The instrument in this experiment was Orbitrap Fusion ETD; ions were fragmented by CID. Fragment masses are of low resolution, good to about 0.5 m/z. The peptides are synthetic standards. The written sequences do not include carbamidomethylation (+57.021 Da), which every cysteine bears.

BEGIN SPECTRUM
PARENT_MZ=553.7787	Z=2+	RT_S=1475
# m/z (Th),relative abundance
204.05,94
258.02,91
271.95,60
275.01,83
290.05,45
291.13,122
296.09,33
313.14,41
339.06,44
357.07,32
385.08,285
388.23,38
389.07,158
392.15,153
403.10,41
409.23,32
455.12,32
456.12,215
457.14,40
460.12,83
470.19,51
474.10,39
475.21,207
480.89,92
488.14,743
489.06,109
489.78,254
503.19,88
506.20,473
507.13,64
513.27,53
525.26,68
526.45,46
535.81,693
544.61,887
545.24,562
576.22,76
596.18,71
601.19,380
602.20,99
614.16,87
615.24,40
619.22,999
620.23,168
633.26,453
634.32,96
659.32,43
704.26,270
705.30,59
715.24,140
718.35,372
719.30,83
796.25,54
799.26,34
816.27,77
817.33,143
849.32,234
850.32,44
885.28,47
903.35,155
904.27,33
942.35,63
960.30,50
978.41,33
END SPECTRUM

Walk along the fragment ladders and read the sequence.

The precursor at m/z 553.7787 with charge 2+ has a neutral mass of 1105.543 Da.

y ladder as read from the C-terminus, with water plus a proton (19.018) as the base:
y2 204.05: +185.03 = a gap that may be A + N, or G + K/Q (this step gives no order)
y3 291.13: +87.08 = S
y4 392.15: +101.02 = T
y5 506.20: +114.05 = N
y6 619.22: +113.02 = L/I
y7 718.35: +99.13 = V
y8 849.32: +130.97 = M
y9 978.41: +129.09 = E
Delta mass, final y ion to intact peptide (MH+): 128.14 = a gap that may be K/Q, or A + G (this step gives no order)

The b-ion series, read from the N-terminus, with a start of 1.007 (one proton):
b 258.02: +257.01 = a gap that may be A + W, or C(+57.02) + P, or E + K/Q, or R + T (this step gives no order)
b 389.07: +131.05 = M
b 488.14: +99.07 = V
b 601.19: +113.05 = L/I
b 715.24: +114.05 = N
b 816.27: +101.03 = T
b 903.35: +87.08 = S
b 960.30: +56.95 = G
Delta (MH+ - H2O - last b): 128.24 = K/Q

Result: [128.14 Da]EMVLNTSG(K/Q), incomplete where a mass is shown. Mass does not tell L from I, so L stands for either.

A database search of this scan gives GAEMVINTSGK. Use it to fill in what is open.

GA accounts for the 128.14 gap (calc. 128.059).
The peptide's calculated mass is 1105.544 Da.

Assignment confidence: almost certain
Peak assignments:
ion	m/z
y2	204.05
b3	258.02
y3	291.13
b4	389.07
y4	392.15
a5	460.12
b5-H2O	470.19
b5	488.14
b5 isotope	489.06
y9^2+	489.78
y5	506.20
y5 isotope	507.13
y10^2+	525.26
precursor-H2O^2+	544.61
b6	601.19
y6	619.22
y6 isotope	620.23
b7	715.24
y7	718.35
y7 isotope	719.30
b8-NH3	799.26
b8	816.27
y8	849.32
y8 isotope	850.32
b9-H2O	885.28
b9	903.35
b9 isotope	904.27
b10-H2O	942.35
b10	960.30
y9	978.41